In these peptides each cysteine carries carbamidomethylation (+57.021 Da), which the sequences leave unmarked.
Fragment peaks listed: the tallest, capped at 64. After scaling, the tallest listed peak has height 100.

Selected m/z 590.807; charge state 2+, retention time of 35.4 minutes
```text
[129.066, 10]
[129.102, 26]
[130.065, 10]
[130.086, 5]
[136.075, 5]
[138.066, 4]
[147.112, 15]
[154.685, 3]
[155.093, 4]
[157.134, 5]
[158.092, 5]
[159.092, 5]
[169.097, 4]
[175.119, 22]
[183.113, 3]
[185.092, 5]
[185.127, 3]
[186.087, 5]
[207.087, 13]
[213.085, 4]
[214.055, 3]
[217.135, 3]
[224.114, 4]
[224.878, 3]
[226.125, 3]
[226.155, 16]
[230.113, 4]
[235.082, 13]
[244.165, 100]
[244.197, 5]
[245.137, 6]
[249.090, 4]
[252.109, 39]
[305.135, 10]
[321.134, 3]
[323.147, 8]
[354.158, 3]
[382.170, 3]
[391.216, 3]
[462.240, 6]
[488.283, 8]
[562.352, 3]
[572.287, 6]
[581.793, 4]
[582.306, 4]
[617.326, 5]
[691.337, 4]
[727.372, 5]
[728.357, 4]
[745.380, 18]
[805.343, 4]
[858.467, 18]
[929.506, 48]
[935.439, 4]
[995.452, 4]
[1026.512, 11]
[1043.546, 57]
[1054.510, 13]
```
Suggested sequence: HNALQEELAR
Assignment confidence: confident
Other contenders: n/a
Elemental formula: C49H81N17O17 | Theoretical neutral mass: 1179.5996 Da | Protein: N-Formylglutamate amidohydrolase (hutG1, Q1LJF3) | Position in protein: 132-141 | Organism: Cupriavidus metallidurans | Precursor neutral mass: 1179.599 Da | Cleavage: one end was not made by the enzyme
Peaks accounted for: y1 +R = 175.119, y4 +ELA = 488.283, y5 +E = 617.326, y6 +Q = 745.380, y7 +L = 858.467, y8 +A = 929.506, y9 +N = 1043.546, b2 +HN = 252.109, b3 +A = 323.147, y1-NH3 = 158.092, y6-H2O = 727.372, y6-NH3 = 728.357, y9-NH3 = 1026.512, b2-NH3 = 235.082, b3-H2O = 305.135, b7-NH3 = 805.343, a2 = 224.114, internal AL-CO = 157.134, internal AL = 185.127, internal NA = 186.087

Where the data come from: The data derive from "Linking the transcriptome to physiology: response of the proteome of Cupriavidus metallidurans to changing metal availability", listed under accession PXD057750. The sample comes from Cupriavidus metallidurans CH34. Experimental condition: medium: Tris-buffered mineral salt medium with sodium gluconate. Cleaved with trypsin. Tandem mass spectra were obtained on Orbitrap Exploris 480 by means of HCD fragmentation.